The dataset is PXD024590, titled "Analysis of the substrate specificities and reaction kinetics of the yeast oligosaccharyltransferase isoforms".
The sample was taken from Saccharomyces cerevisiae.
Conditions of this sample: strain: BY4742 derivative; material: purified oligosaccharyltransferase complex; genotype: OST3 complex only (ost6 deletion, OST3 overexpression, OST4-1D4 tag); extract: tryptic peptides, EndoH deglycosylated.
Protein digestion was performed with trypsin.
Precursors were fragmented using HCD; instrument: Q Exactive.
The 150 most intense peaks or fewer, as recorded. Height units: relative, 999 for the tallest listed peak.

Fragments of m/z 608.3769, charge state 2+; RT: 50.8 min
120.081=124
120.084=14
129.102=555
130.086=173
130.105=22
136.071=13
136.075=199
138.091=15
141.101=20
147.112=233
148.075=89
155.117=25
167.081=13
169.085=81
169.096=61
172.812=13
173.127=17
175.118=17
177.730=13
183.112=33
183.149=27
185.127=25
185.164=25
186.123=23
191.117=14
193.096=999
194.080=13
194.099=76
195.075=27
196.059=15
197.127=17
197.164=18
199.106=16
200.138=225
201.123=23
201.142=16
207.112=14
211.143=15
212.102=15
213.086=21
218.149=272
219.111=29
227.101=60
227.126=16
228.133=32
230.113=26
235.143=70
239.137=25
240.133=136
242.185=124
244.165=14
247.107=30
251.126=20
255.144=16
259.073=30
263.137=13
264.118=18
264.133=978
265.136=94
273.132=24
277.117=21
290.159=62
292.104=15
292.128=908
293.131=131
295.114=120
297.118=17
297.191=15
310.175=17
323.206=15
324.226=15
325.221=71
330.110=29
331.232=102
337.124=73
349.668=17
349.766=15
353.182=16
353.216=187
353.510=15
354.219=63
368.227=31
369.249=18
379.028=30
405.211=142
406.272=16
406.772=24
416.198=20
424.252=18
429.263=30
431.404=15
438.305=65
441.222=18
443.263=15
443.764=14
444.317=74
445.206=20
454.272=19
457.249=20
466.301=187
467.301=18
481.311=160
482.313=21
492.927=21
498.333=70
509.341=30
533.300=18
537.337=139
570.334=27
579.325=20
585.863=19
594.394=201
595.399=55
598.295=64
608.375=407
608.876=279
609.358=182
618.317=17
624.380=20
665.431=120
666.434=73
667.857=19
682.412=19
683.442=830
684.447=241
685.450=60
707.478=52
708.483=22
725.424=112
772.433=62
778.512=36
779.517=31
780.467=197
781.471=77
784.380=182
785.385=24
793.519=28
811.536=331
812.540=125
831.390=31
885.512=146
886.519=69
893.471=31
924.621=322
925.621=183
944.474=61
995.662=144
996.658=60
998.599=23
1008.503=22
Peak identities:
147.112  y_1 +K
218.149  y_2 +A
331.232  y_3 +L
444.317  y_4 +L
683.442  y_7 +PAA
811.536  y_8 +K
406.272  y_8 2+
924.621  y_9 +I
995.662  y_10 +A
498.333  y_10 2+
292.128  b_2 +[Carbamidomethyl]-YA
405.211  b_3 +I
772.433  b_7
885.512  b_8 +L
443.263  b_8 2+
998.599  b_9 +L
129.102  y_1-H2O
130.086  y_1-NH3
200.138  y_2-H2O
201.123  y_2-NH3
193.096  a_1
264.133  a_2
608.375  prec 2+
141.101  internal-PA-CO
169.096  internal-PA
185.127  internal-AI
240.133  internal-PAA
242.185  internal-IK
297.191  internal-KPA
353.216  internal-PAAL
368.227  internal-KPAA
369.249  internal-AALL
466.301  internal-PAALL
537.337  internal-PAALLA
136.075  imm(Y)
130.105  y_1-H2O isotope
194.099  a_1 isotope
201.142  y_2-H2O isotope
265.136  a_2 isotope
293.131  b_2 isotope
354.219  internal-PAAL isotope
443.764  b_8 2+ isotope
467.301  internal-PAALL isotope
608.876  prec 2+ isotope
684.447  y_7 isotope
685.450  y_7 2nd isotope
812.540  y_8 isotope
886.519  b_8 isotope
925.621  y_9 isotope
996.658  y_10 isotope
Proposed sequence: [Carbamidomethyl]-YAIKPAALLAK
Assignment confidence: 90%
Cleavages seen: 8 of 10; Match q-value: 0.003; Order taken from the database: P5-A7